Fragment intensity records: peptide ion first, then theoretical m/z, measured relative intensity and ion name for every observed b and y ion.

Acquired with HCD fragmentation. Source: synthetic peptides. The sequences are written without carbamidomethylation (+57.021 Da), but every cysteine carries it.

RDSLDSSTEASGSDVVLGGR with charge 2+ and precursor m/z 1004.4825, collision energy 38
1421.6866 <360> y15
1408.5823 <380> b14
1334.6547 <40> y14
1062.4698 <80> b10
1017.5323 <270> y11
991.4327 <230> b9
946.4952 <50> y10
859.4632 <40> y9
761.3424 <50> b7
674.3104 <40> b6
600.3828 <789> y6
587.2784 <999> b5
531.7385 <40> b10++
501.3144 <90> y5
472.2514 <90> b4
402.2459 <120> y4
359.1674 <50> b3
289.1619 <140> y3
272.1353 <360> b2
232.1404 <30> y2
175.1190 <280> y1

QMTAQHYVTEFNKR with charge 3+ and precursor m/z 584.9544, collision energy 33
1193.6062 <90> y9
1056.5472 <410> y8
893.4839 <699> y7
812.8987 <120> y13++
794.4155 <999> y6
747.3784 <559> y12++
696.8546 <250> y11++
693.3679 <350> y5
661.3360 <80> y10++
597.3067 <480> y9++
564.3253 <440> y4
560.2497 <20> b5
528.7773 <110> y8++
447.2456 <30> y7++
417.2568 <160> y3
397.7114 <160> y6++
347.1876 <40> y5++
303.2139 <60> y2
282.6663 <90> y4++
260.1064 <60> b2
209.1321 <20> y3++
175.1190 <310> y1

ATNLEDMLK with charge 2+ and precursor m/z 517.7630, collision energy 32
963.4816 <80> y8
862.4339 <999> y7
748.3909 <549> y6
635.3069 <679> y5
506.2643 <370> y4
482.2444 <40> y8++
431.7206 <10> y7++
400.2191 <40> b4
391.2374 <200> y3
374.6991 <30> y6++
287.1350 <150> b3
260.1969 <170> y2
173.0921 <420> b2
147.1128 <210> y1

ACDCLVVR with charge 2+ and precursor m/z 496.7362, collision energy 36
921.4281 <60> y7
761.3975 <999> y6
646.3705 <669> y5
486.3398 <280> y4
461.2177 <20> y7++
373.2558 <330> y3
347.1020 <60> b3
274.1874 <230> y2
232.0750 <190> b2
175.1190 <470> y1

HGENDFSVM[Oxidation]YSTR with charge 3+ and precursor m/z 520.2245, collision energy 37
886.3690 <50> b8
859.3978 <80> y7
787.3005 <200> b7
772.3658 <80> y6
700.2686 <180> b6
673.2974 <410> y5
553.2001 <999> b5
526.2620 <649> y4
438.1732 <240> b4
394.1539 <40> b7++
386.6866 <10> y6++
363.1987 <260> y3
337.1523 <40> y5++
324.1302 <90> b3
277.1037 <30> b5++
276.1666 <80> y2
195.0876 <220> b2
175.1190 <170> y1